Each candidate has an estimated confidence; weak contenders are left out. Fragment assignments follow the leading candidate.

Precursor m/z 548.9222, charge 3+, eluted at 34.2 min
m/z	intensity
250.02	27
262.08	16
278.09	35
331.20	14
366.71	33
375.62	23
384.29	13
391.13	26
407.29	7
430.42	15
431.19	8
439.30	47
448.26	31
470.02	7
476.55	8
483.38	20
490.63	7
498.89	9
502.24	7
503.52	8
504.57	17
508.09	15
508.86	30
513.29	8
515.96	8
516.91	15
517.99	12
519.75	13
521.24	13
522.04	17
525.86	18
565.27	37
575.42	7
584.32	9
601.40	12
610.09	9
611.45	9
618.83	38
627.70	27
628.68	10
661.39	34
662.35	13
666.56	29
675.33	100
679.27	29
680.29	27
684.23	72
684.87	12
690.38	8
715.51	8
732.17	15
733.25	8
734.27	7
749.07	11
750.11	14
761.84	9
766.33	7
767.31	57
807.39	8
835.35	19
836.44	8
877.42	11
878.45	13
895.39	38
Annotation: 407.29 (y3) | 565.27 (y5) | 680.29 (y6) | 767.31 (y7) | 384.29 (y7++) | 895.39 (y8) | 448.26 (y8++) | 584.32 (y11++) | 627.70 (y12++) | 684.23 (y13++) | 766.33 (y14++) | 278.09 (b2) | 391.13 (b3) | 679.27 (b6) | 878.45 (b8) | 483.38 (b9++) | 575.42 (y11-H2O++) | 366.71 (b7-H2O++)
Top candidate: NYISNSAQSN[+0.9840]GTLM[+15.9949]K
ID confidence: secure
Modified residues: deamidation on N10 and oxidation on M14 | Calculated monoisotopic mass: 1643.7461 Da | Precursor error: -0.8 ppm | Matched intensity: 39% | Cleavages seen: 10 of 14 | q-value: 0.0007 | Neutral mass: 1643.745 Da

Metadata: Organisms in this study: Mus musculus and Rattus norvegicus. The sample: material: brain membrane fraction; treatment: affinity purification with anti-NRX3; method: Orbitrap Elite, CID top10. The digest was prepared with trypsin. Fragment masses are of low resolution, good to about 0.5 m/z.